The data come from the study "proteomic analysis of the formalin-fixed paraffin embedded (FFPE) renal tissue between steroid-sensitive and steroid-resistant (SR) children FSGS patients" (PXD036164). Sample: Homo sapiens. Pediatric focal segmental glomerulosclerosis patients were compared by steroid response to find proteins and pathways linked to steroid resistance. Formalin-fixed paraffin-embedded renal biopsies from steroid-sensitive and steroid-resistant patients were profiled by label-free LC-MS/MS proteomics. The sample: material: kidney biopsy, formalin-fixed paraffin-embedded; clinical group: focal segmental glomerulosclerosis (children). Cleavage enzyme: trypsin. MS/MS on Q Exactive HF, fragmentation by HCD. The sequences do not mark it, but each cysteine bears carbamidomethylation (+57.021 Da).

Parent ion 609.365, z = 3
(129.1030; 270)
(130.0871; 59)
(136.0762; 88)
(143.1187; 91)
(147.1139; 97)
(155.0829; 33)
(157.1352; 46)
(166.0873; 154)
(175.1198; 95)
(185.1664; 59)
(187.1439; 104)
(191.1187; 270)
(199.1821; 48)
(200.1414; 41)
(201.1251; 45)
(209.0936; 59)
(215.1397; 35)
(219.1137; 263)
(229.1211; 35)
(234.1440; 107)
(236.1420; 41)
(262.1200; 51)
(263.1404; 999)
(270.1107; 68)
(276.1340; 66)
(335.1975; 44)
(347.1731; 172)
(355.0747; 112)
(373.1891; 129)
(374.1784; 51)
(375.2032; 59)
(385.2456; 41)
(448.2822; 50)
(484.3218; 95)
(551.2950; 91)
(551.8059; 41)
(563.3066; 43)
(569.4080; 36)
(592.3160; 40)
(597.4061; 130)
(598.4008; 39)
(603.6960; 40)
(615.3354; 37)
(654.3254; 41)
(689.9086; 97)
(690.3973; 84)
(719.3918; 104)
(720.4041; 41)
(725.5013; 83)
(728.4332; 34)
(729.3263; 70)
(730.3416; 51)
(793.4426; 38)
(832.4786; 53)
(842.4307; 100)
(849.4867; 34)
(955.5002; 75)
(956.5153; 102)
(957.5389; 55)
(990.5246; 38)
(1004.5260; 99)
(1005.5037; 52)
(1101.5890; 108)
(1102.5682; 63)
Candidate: K[Methyl]IEVIKPGDLGVDLTSK, 45%; alternatively KIE[Methyl]VIKPGDLGVDLTSK, 45%
Protein: Electron transfer flavoprotein subunit beta (ETFB, P38117)
Residues: 205-221
Precursor neutral mass: 1825.073 Da
Annotation (top candidate): 147.1139 [y1], 234.1440 [y2], 335.1975 [y3], 448.2822 [y4], 563.3066 [y5], 719.3918 [y7], 832.4786 [y8], 1004.5260 [y10], 1101.5890 [y11], 551.2950 [y11^2+], 615.3354 [y12^2+], 385.2456 [b3], 484.3218 [b4], 597.4061 [b5], 725.5013 [b6], 689.9086 [b13^2+], 129.1030 [y1-H2O], 130.0871 [y1-NH3], 569.4080 [a5], 603.6960 [parent-NH3^3+], 270.1107 [int. PGD]